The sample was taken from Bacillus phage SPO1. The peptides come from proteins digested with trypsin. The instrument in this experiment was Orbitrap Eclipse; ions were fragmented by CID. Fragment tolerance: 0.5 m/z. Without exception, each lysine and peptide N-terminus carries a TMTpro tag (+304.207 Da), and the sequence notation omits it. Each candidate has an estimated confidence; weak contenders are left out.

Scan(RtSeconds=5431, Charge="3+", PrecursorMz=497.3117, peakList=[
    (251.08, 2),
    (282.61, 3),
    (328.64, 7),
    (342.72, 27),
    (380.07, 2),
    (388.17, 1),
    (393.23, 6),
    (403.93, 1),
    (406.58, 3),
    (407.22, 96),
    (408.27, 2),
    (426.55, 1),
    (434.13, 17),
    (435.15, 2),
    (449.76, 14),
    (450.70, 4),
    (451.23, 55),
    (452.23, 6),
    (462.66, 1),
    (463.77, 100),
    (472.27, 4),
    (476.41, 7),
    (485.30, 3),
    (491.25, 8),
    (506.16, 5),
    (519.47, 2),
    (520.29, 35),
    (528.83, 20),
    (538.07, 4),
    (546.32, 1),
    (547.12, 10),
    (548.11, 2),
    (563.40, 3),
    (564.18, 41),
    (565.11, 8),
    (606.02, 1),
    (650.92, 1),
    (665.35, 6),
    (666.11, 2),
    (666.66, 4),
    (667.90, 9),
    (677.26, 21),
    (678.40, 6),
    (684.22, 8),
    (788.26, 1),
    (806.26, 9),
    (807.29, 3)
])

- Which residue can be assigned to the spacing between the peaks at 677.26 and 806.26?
  Taking the difference yields 129.00, in agreement with glutamate (E), residue mass 129.04.

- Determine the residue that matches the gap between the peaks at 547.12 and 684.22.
  It works out to 137.10, which fits histidine (H) (residue mass 137.06).

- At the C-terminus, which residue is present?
  Lysine, symbol K.

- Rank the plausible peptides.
  EIHELIK
Conf.: 99%

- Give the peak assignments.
  - y2²⁺, 282.61
- b3²⁺, 342.72
- b4²⁺, 407.22
- b1 or y1-NH3, 434.13
- y1, 451.23
- y1+i, 452.23
- b5²⁺, 463.77
- y5²⁺, 472.27
- parent-H2O³⁺, 491.25
- b6²⁺, 520.29
- y6²⁺, 528.83
- b2, 547.12
- b2+i, 548.11
- y2, 564.18
- y2+i, 565.11
- y3, 677.26
- y3+i, 678.40
- b3, 684.22
- y4, 806.26
- y4+i, 807.29

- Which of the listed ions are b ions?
  b2, b3, b4, b5 and b6.

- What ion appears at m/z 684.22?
  m/z 684.22 corresponds to b3, i.e. the first 3 residues (EIH), charge 1+.